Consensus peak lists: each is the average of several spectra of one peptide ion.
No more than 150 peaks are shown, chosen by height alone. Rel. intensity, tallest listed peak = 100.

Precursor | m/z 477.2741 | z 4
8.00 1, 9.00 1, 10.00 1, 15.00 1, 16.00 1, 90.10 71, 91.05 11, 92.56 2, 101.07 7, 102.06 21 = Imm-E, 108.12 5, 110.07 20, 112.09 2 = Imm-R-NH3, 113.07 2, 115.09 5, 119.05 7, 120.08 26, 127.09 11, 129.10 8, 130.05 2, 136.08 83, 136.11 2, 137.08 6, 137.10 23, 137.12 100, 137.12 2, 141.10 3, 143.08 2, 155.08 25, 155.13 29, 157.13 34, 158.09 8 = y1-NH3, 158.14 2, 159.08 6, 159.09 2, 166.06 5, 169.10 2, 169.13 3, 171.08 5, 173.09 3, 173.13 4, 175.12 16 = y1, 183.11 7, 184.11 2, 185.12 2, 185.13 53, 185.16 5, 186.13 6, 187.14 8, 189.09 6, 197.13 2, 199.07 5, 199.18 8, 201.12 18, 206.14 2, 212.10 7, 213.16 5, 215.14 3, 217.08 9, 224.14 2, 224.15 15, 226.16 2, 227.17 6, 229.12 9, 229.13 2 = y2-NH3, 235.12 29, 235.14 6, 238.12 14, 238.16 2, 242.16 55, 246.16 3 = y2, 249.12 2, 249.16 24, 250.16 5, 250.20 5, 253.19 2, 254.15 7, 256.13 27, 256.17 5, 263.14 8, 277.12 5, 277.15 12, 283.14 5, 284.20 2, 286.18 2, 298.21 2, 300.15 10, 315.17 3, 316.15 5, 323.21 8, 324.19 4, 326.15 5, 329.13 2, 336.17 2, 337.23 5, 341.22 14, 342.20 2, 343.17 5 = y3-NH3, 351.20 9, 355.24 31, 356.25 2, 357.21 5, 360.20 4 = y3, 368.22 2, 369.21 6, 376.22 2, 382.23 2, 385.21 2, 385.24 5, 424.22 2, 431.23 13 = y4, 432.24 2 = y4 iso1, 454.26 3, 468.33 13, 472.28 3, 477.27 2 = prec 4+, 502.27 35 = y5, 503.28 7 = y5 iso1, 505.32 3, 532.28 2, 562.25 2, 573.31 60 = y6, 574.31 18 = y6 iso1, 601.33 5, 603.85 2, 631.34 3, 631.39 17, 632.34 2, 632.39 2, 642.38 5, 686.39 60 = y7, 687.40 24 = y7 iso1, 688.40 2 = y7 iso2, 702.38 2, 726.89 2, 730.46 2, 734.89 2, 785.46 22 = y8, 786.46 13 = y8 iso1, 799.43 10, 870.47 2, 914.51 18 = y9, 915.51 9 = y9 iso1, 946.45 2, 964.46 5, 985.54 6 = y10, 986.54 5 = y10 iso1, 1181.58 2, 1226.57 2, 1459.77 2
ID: R(+10)AELEAKLAEVLAAANAR (very strong)
Modifications: a heavy SILAC label on R1; Bond coverage: 10 of 17; Protein match: Large ribosomal subunit protein bL9 (rplI, P0A7R1); Protein positions: 51-68; Protein's organism: Escherichia coli

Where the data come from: Organism(s): Escherichia coli. Fragmentation technique: HCD.